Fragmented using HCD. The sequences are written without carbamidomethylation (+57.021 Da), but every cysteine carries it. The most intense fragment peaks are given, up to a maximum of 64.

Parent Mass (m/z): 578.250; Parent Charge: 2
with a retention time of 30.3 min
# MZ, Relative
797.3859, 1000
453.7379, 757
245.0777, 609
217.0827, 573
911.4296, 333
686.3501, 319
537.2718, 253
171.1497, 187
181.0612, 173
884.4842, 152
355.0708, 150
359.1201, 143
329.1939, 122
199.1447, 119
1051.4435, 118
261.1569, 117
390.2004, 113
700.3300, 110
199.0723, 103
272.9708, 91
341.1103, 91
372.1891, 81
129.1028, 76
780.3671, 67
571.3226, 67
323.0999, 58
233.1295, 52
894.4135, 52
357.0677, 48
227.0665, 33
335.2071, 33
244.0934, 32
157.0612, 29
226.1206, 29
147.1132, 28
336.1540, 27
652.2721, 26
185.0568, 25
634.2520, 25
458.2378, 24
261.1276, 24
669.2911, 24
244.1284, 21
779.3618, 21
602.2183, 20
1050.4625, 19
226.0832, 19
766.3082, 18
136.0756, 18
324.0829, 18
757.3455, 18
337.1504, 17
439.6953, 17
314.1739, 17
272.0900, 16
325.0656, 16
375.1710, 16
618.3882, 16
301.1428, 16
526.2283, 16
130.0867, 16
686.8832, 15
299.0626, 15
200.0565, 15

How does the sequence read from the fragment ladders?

The neutral mass is 1154.485 Da for the 2+ precursor at m/z 578.250.

From a start of water plus a proton (19.018), the y ions read from the C-terminal end:
y1 147.1132: +128.0954 = K
y2 261.1569: +114.0437 = N
y3 390.2004: +129.0435 = E
y4 537.2718: +147.0714 = F
y5 700.3300: +163.0582 = Y
y6 797.3859: +97.0559 = P
y7 911.4296: +114.0437 = N
Interval from the last y ion to the full peptide (MH+): 244.06 = a gap that fits D + E (order open)

b series (read from the N-terminus; start 1.007, a proton):
b2 245.0777: +244.0704 = a gap that fits D + E, or M(+15.99) + P (order open)
b3 359.1201: +114.0424 = N
b ion 766.3082: +407.1881 = an unread stretch
Gap from the last b ion to MH+ - H2O: 371.17 = an unread stretch

These singly charged ions give only part of the sequence: [gap 244.0704]NPYFENK.

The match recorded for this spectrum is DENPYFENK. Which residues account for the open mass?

DE accounts for the 244.0704 gap (calc. 244.070).
Peptide mass: 1154.488 Da (calculated).

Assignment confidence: high, 90%
Peaks accounted for: 129.1028: y1-H2O, 130.0867: y1-NH3, 136.0756: immonium Y, 147.1132: y1, 217.0827: a2, 226.0832: internal EN-H2O, 227.0665: b2-H2O, 244.0934: internal EN, 244.1284: y2-NH3, 245.0777: b2, 261.1569: y2, 341.1103: b3-H2O, 359.1201: b3, 372.1891: y3-H2O, 375.1710: internal NPY, 390.2004: y3, 537.2718: y4, 700.3300: y5, 766.3082: b6, 780.3671: y6-NH3, 797.3859: y6, 911.4296: y7